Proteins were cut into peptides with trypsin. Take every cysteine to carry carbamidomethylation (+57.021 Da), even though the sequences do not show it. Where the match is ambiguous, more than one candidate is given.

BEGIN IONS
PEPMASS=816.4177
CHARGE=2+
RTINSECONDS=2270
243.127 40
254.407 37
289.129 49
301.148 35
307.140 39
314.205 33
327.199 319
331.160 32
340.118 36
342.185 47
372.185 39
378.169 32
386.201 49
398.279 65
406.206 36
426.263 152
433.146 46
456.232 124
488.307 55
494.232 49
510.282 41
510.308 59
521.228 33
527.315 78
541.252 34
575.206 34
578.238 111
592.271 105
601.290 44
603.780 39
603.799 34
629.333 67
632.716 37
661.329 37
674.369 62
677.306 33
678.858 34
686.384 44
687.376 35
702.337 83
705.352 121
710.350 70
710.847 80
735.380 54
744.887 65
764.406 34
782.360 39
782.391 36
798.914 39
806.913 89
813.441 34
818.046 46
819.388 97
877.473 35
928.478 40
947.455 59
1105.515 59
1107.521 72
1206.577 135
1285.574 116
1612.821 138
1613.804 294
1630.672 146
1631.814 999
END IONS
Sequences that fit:
#1 LVNVTGTQNIADVCK (confidence 99%)
Mods: only the fixed ones | Calculated monoisotopic mass: 1630.8349 Da | Mass error: -8.6 ppm | Share of listed intensity explained: 49% | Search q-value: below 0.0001
Peak labels: 289.129 (y2-H2O), 307.140 (y2), 327.199 (b3), 372.185 (int NVTG), 406.206 (y3), 426.263 (b4), 510.282 (b5-NH3), 521.228 (y4), 527.315 (b5), 592.271 (y5), 603.799 (y11++), 705.352 (y6), 710.350 (y13++), 710.847 (y13++ M+1), 813.441 (b8), 819.388 (y7), 947.455 (y8), 1105.515 (y10), 1206.577 (y11), 1631.814 (prec)